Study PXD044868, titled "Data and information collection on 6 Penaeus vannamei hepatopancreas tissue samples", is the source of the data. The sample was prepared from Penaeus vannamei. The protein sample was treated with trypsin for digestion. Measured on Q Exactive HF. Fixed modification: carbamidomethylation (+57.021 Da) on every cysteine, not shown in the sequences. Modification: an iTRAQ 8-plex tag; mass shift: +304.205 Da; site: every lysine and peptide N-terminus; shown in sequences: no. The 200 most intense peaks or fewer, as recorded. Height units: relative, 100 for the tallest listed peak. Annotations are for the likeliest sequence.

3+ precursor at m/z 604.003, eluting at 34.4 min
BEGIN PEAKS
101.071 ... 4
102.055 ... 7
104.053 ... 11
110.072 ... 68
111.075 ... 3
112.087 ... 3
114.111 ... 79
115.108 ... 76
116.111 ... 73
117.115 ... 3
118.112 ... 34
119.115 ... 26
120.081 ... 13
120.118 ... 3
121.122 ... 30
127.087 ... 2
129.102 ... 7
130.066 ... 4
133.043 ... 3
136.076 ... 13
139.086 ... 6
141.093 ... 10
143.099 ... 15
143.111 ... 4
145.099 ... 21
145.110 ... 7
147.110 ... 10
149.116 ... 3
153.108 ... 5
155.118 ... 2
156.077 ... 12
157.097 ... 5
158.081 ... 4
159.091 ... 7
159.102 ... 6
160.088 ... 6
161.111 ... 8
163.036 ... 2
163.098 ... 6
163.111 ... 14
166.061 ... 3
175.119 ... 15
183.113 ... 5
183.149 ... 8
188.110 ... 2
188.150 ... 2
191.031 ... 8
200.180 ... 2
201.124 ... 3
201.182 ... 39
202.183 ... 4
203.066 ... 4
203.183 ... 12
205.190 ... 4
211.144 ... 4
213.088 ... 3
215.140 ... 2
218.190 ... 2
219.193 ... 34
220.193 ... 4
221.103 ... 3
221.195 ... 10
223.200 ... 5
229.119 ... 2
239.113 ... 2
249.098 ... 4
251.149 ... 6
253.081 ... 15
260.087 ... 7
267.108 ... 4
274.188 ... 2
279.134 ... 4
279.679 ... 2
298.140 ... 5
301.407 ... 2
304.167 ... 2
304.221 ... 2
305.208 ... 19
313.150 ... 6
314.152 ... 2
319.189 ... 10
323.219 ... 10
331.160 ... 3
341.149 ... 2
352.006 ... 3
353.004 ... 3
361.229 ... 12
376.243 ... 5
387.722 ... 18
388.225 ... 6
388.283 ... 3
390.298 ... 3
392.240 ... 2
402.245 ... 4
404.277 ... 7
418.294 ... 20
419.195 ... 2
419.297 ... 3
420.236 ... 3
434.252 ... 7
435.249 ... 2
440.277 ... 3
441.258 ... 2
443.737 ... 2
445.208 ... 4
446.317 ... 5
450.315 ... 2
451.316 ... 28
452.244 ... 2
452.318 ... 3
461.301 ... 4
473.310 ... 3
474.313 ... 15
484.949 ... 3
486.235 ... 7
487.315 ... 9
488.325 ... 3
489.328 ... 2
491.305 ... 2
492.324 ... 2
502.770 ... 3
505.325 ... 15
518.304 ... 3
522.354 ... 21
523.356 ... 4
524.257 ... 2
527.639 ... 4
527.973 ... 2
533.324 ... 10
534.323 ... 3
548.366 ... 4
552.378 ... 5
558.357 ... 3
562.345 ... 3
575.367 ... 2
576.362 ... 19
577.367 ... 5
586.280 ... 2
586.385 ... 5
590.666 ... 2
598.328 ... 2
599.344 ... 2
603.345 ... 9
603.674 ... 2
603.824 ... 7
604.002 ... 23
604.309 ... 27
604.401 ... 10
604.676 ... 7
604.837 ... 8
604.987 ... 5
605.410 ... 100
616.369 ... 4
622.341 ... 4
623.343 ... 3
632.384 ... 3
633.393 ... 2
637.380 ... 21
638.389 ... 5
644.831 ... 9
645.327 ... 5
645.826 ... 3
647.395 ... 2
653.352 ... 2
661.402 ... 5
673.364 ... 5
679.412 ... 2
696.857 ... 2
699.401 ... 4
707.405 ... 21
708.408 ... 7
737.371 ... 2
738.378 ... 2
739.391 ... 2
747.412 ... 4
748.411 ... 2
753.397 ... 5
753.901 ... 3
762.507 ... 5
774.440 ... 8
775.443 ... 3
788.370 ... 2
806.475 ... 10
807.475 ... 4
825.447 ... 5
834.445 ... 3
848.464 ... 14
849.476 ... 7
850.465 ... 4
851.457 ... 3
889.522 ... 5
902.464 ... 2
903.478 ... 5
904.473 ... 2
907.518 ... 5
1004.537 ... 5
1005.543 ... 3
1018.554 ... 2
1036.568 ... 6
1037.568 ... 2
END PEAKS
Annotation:
- 102.055: Imm-E
- 104.053: Imm-M
- 110.072: Imm-H
- 111.075: Imm-H iso1
- 114.111: tag reporter
- 115.108: tag reporter
- 116.111: tag reporter
- 117.115: tag reporter
- 118.112: tag reporter
- 119.115: tag reporter
- 120.118: tag reporter
- 121.122: tag reporter
- 319.189: y3^2
- 387.722: y4^2
- 388.225: y4^2 iso1
- 390.298: a1
- 418.294: b1
- 419.297: b1 iso1
- 443.737: y5-NH3^2
- 451.316: y1
- 452.244: y5^2
- 452.318: y1 iso1
- 487.315: b2-H2O
- 502.770: y6^2
- 505.325: b2
- 522.354: y2
- 523.356: y2 iso1
- 548.366: a3
- 558.357: b3-H2O
- 576.362: b3
- 577.367: b3 iso1
- 598.328: parent-NH3^3
- 604.002: parent^3
- 637.380: y3
- 638.389: y3 iso1
- 644.831: b9^2
- 645.327: b9^2 iso1
- 645.826: b9^2 iso2
- 653.352: y9^2
- 679.412: a4
- 696.857: y10^2
- 707.405: b4
- 708.408: b4 iso1
- 774.440: y4
- 775.443: y4 iso1
- 806.475: b5
- 807.475: b5 iso1
- 889.522: b6-H2O
- 903.478: y5
- 907.518: b6
- 1004.537: y6
- 1005.543: y6 iso1
- 1018.554: b7-H2O
- 1036.568: b7
- 1037.568: b7 iso1
Top candidate: LSAMVTEHDAK, secure
Mods: only the fixed ones
Calculated monoisotopic mass: 1808.9916 Da
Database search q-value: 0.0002
Source protein: Tyrosine--tRNA ligase (C7M84_002630, A0A3R7MJV2)
Residues: 231-241
Species: Penaeus vannamei